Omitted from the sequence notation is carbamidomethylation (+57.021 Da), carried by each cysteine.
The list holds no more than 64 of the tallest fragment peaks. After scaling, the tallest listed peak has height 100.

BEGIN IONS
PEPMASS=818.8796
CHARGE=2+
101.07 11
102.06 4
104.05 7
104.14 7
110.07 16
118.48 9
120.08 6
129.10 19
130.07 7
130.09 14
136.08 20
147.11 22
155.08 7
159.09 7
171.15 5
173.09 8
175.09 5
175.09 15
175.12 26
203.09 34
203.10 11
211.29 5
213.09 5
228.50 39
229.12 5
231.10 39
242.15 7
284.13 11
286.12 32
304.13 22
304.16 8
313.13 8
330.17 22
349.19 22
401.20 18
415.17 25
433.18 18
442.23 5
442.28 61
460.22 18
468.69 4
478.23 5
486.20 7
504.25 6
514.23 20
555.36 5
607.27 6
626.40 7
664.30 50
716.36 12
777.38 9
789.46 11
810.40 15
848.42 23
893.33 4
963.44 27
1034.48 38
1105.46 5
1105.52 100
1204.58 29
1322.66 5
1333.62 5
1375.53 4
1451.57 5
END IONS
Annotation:
147.11 → y1
349.19 → y2
478.23 → y3
607.27 → y4
664.30 → y5
777.38 → y6
848.42 → y7
963.44 → y8
1034.48 → y9
1105.52 → y10
1204.58 → y11
1333.62 → y12
203.09 → b2
304.13 → b3
433.18 → b4
129.10 → y1-H2O
130.09 → y1-NH3
460.22 → y3-H2O
286.12 → b3-H2O
415.17 → b4-H2O
514.23 → b5-H2O
175.09 → a2
155.08 → AT-H2O internal
173.09 → AT internal
203.10 → TE-CO internal
213.09 → TE-H2O internal
229.12 → EV internal
231.10 → TE internal
242.15 → VAA internal
330.17 → TEV internal
401.20 → ATEV internal
102.06 → Imm-E
104.05 → Imm-M
159.09 → Imm-W
Peptide: MATEVAADALGEEW[Oxidation]K, strong
PTMs: oxidation on W14
Precursor mass error: -0.2 ppm
Share of listed intensity explained: 67%
Bond coverage: 13 of 14
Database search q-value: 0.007
Protein match: Small ribosomal subunit protein eS6 (Rps6, P62754)
Species: Mus musculus
Measured neutral mass: 1635.745 Da

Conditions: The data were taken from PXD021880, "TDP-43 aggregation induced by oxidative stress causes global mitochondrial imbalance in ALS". The sample was sourced from Mus musculus. Digestion of the proteins employed trypsin. Data acquired on Q Exactive HF. The peak lists were processed by MaxQuant, which moves fragments of known charge to their 1+ m/z.